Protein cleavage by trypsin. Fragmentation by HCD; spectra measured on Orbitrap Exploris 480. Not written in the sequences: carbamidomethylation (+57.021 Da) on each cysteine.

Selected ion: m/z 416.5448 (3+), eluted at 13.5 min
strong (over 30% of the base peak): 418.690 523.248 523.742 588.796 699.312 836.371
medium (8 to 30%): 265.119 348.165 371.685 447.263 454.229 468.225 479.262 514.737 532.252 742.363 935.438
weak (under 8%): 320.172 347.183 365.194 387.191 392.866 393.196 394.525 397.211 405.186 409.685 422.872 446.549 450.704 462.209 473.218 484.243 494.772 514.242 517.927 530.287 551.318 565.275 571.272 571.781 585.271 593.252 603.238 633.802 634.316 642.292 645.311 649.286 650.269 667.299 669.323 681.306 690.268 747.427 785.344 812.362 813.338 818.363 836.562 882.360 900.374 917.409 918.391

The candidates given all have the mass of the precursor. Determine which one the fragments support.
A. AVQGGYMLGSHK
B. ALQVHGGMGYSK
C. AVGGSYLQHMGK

Answer: B
For the b and y ions, the match counts are 1 for A, 11 for B and 1 for C.

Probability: 99%
Fragment ions: 397.211 = y3, 454.229 = y4, 585.271 = y5, 642.292 = y6, 699.312 = y7, 836.371 = y8, 418.690 = y8(2+), 935.438 = y9, 468.225 = y9(2+), 532.252 = y10(2+), 588.796 = y11(2+), 392.866 = y11(3+), 681.306 = y7-H2O, 818.363 = y8-H2O, 409.685 = y8-H2O(2+), 523.248 = y10-H2O(2+), 523.742 = y10-NH3(2+), 365.194 = internal QVH